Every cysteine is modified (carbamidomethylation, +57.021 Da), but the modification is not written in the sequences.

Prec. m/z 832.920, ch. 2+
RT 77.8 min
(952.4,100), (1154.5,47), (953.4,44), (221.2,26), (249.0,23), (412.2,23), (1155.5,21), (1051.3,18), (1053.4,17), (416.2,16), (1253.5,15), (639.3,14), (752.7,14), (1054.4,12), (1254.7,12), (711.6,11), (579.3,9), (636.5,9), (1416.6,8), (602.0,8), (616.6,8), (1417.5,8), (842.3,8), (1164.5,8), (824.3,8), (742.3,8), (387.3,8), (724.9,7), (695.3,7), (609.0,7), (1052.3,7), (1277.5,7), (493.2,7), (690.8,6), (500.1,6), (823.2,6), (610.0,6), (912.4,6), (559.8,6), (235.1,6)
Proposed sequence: TFYVTTPIYYPSGR
P(correct): 99%
Calculated monoisotopic mass: 1663.8246 Da
Explained intensity: 69%
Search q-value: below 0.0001
From protein: Methionine--tRNA ligase (metG, D6GRZ5)
Residues: 5-18
Protein's organism: Filifactor alocis
Neutral mass: 1663.825 Da
Ions assigned: {"221.2": "a2", "249.0": "b2", "412.2": "b3", "416.2": "y4", "493.2": "b4-H2O", "579.3": "y5", "695.3": "b6-H2O", "742.3": "y6", "952.4": "y8", "953.4": "y8 iso1", "1053.4": "y9", "1054.4": "y9 iso1", "1154.5": "y10", "1155.5": "y10 iso1", "1253.5": "y11", "1254.7": "y11 iso1", "1416.6": "y12", "1417.5": "y12 iso1"}

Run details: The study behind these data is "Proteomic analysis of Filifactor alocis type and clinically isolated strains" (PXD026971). Species: Filifactor alocis. Recorded for this sample: material: cells; medium: fastidious anaerobe agar; time: 3 days; extract: tryptic digest (PreOmics iST). Protease used: trypsin. Which instrument and fragmentation? Orbitrap Fusion and HCD. Fragments were measured at unit resolution, so match them within 0.5 m/z.